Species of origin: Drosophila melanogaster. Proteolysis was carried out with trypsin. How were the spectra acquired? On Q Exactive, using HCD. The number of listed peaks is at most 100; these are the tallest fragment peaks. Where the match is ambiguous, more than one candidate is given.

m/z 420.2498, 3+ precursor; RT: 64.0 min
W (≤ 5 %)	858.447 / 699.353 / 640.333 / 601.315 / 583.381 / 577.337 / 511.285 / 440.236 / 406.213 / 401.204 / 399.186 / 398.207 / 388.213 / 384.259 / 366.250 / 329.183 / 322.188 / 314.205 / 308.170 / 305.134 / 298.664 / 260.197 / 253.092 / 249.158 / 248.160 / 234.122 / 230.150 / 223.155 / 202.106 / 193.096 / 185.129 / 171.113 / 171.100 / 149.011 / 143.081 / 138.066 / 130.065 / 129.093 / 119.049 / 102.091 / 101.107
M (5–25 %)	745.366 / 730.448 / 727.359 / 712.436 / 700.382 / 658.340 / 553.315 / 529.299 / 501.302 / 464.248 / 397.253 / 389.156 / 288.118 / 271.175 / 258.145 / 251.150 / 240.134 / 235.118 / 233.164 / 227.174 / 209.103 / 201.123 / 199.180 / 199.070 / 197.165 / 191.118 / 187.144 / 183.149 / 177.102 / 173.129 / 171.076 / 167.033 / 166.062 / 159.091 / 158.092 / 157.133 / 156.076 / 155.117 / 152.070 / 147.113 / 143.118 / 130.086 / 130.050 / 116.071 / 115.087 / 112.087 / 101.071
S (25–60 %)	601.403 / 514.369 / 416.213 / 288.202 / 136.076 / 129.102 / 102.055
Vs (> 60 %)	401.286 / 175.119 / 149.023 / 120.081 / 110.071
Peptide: KESALESLLLR, almost certain
Modifications: none
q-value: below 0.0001
Fragment ions:
- 101.107: a1
- 102.055: immonium E
- 112.087: immonium R-NH3
- 158.092: y1-NH3
- 175.119: y1
- 230.150: a2
- 240.134: b2-H2O
- 258.145: b2
- 271.175: y2-NH3
- 288.118: int(ESA)
- 288.202: y2
- 314.205: int(SLL)
- 384.259: y3-NH3
- 398.207: b4-H2O
- 399.186: b4-NH3
- 401.204: int(ESAL)
- 401.286: y3
- 416.213: b4
- 501.302: y9++
- 511.285: b5-H2O
- 514.369: y4
- 529.299: b5
- 601.403: y5
- 640.333: b6-H2O
- 658.340: b6
- 712.436: y6-H2O
- 727.359: b7-H2O
- 730.448: y6
- 745.366: b7
- 858.447: b8